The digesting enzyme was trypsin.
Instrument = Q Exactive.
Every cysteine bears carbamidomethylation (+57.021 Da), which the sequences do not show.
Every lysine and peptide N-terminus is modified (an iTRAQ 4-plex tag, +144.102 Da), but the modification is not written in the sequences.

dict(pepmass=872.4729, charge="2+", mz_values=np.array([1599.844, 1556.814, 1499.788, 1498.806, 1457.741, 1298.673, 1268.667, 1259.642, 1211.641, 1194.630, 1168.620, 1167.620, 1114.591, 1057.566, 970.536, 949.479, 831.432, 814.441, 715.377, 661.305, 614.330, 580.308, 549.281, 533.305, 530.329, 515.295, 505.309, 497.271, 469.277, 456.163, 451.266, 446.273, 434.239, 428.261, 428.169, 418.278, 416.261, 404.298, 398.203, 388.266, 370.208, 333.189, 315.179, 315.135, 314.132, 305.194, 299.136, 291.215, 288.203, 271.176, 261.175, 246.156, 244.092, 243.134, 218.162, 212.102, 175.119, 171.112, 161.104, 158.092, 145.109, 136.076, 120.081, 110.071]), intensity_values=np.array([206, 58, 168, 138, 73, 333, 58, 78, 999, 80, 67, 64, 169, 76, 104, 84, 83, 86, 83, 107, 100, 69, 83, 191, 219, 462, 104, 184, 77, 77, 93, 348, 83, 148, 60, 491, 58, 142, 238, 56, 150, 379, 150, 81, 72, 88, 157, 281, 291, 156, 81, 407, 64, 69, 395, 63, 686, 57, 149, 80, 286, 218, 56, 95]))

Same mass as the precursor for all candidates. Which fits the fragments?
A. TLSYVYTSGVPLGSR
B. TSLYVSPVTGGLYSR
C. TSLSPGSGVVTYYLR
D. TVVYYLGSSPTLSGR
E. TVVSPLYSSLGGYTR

TSLSPGSGVVTYYLR, candidate C. In terms of matched b and y ions, the counts are 5 for A, 6 for B, 16 for C, 6 for D and 3 for E.

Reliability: 99%
Annotation:
imm(Y)	136.076
tag ion	145.109
y1-NH3+	158.092
y1+	175.119
a1+	218.162
b1+	246.156
y2-NH3+	271.176
y2+	288.203
internal-PGSG	299.136
a2+	305.194
b2-H2O+	315.179
b2+	333.189
internal-PGSGV	398.203
a3+	418.278
b3-H2O+	428.261
y3-NH3+	434.239
b3+	446.273
y3+	451.266
internal-PGSGVV	497.271
a4+	505.309
b4-H2O+	515.295
b4+	533.305
y10-NH3++	549.281
y4+	614.330
y5+	715.377
y6+	814.441
b8+	831.432
y8+	970.536
y9+	1057.566
y10+	1114.591
y11+	1211.641
y12+	1298.673